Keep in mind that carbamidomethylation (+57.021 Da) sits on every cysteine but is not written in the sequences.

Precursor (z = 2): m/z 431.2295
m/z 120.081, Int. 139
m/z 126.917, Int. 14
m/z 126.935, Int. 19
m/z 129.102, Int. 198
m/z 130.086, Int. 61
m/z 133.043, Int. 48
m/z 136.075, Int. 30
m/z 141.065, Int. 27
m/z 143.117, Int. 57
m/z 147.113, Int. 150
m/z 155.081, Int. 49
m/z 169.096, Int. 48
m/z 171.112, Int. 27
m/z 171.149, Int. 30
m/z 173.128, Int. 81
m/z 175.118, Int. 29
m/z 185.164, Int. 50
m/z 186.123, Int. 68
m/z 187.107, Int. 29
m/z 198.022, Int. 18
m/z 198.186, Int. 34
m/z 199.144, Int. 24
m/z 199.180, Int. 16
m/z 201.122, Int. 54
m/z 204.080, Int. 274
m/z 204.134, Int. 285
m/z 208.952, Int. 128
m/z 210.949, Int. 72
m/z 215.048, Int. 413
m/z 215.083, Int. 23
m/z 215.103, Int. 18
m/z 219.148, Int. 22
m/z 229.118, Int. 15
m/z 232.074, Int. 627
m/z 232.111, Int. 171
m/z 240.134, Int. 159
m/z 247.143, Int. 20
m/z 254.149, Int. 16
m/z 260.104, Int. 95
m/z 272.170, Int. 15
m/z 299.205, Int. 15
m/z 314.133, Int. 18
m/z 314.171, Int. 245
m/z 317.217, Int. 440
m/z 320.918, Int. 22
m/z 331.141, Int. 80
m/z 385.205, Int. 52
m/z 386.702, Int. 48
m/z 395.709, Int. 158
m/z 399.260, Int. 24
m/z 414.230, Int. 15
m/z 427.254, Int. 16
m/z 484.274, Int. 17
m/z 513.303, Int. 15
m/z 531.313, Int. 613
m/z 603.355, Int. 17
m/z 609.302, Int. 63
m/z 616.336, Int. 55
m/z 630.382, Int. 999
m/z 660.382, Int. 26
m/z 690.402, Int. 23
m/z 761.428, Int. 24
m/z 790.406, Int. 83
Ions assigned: 147.113: y1, 204.134: y2, 317.217: y3, 531.313: y5, 630.382: y6, 790.406: y7, 395.709: y7++, 232.074: b2, 331.141: b3, 129.102: y1-H2O, 130.086: y1-NH3, 186.123: y2-H2O, 187.107: y2-NH3, 299.205: y3-H2O, 414.230: y4-H2O, 513.303: y5-H2O, 386.702: y7-H2O++, 204.080: a2, 143.117: internal LG-CO, 171.112: internal LG, 171.149: internal VV-CO, 199.144: internal VV, 201.122: internal DL-CO, 215.103: internal VD, 229.118: internal DL, 232.111: internal CV-CO, 260.104: internal CV, 314.171: internal VVD, 385.205: internal VDLG, 427.254: internal VVDL, 133.043: immonium C(cam)
Interpretation: ACVVDLGK
P(correct): 0.99
Mods: only the fixed ones
Error: +2.2 ppm
Matched intensity: 75%
Cleavages seen: 6 of 7
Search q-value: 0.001

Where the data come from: The proteins were cleaved with trypsin. Fragment ions were generated by HCD.